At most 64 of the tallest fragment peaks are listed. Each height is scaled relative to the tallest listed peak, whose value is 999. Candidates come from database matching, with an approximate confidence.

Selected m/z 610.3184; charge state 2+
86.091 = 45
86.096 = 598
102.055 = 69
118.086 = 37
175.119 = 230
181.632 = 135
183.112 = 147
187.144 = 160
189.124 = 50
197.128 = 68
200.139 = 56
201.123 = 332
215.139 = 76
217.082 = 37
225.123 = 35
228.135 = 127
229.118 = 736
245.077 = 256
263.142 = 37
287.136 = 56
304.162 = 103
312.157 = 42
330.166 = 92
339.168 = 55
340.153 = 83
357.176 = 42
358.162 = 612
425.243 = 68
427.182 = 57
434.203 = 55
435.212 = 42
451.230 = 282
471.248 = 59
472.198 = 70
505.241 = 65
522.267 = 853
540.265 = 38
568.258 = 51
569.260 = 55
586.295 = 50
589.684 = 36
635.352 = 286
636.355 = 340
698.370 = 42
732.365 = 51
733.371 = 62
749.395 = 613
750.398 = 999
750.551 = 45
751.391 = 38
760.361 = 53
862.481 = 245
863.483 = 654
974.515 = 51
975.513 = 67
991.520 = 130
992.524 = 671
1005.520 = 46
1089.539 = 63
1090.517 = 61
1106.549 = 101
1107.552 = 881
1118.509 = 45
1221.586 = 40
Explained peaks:
y4: 522.267
b2: 229.118
y6: 749.395
b3: 358.162
imm(L/I): 86.096
a2: 201.123
y5: 635.352
y3: 451.230
int DE: 245.077
y7: 862.481
y1: 175.119
y8: 991.520
int LN: 228.135
y2: 304.162
y9: 1106.549
a3: 330.166
b3-H2O: 340.153
imm(E): 102.055
y4-NH3: 505.241
b4: 471.248
y2-NH3: 287.136
int LN-CO: 200.139
int ELN-H2O: 339.168
y3-NH3: 434.203
b5-NH3: 568.258
y6-NH3: 732.365
int ELN: 357.176
b6: 698.370
int DE-CO: 217.082
Best candidate: IDELNIAFER, near certain, 99%
Modified residues: none | Formula: C54H86N14O18 | Precursor mass error: -1.8 ppm | Intensity explained: 54% | Bonds covered: 9 of 9 | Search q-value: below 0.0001 | Order taken from the database: none

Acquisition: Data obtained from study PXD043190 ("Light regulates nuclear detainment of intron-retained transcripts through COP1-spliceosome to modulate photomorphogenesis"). The analysed material came from Arabidopsis thaliana. Protease: trypsin. Mass spectrometer: Orbitrap Fusion. Fragmentation method: HCD.